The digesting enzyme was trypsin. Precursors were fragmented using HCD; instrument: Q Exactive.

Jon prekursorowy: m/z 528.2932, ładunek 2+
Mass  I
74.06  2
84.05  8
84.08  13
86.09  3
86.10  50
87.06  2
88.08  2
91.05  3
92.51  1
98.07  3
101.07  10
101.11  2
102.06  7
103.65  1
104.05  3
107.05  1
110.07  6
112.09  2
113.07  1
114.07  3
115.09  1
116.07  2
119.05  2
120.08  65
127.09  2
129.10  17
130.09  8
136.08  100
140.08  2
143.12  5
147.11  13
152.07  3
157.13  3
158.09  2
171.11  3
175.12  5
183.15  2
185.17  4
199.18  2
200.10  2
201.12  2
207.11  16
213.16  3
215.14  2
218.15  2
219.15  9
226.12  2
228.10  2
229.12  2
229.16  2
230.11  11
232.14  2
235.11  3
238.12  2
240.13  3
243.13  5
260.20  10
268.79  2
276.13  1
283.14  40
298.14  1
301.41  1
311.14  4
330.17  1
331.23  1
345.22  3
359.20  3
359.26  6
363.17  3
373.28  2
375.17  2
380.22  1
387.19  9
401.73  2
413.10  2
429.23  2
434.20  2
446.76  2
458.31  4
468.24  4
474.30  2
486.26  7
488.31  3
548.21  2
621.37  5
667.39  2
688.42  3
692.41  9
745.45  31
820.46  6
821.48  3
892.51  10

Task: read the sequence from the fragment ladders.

Precursor (2+) at m/z 528.2932: neutral mass 1054.572 Da.

y-ion ladder, read starting at the C-terminus, from H2O plus a proton (19.018):
y1 147.11: +128.09 = K
y2 260.20: +113.09 = L/I
y3 359.26: +99.06 = V
y4 488.31: +129.05 = E
y6 688.42: +200.11 = perhaps L/I + S, or T + V (order unknown)
y7 745.45: +57.03 = G
y8 892.51: +147.06 = F
The last y ion falls 163.07 short of MH+, which corresponds to Y

That gives YFG<gap 200.11>EVLK; these steps do not settle the rest. Leu and Ile weigh the same, so both are written L.

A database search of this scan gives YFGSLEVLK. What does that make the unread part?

- SL: calculated 200.116, observed 200.11
Its calculated mass is 1054.570 Da, and the precursor gives 1054.572.

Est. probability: 99%
Annotation:
  147.11 y1 +K
  260.20 y2 +L
  359.26 y3 +V
  488.31 y4 +E
  688.42 y6 +SL
  745.45 y7 +G
  892.51 y8 +F
  446.76 y8 2+
  311.14 b2 +YF
  129.10 y1-H2O
  130.09 y1-NH3
  283.14 a2
  185.17 int. VL-CO
  201.12 int. SL
  213.16 int. VL
  215.14 int. LE-CO
  229.12 int. EV
  243.13 int. LE
  330.17 int. SLE
  387.19 int. GSLE
  429.23 int. SLEV
  84.05 imm. E-H2O
  84.08 imm. K-NH3
  86.10 imm. L/I
  101.11 imm. K
  102.06 imm. E
  120.08 imm. F
  136.08 imm. Y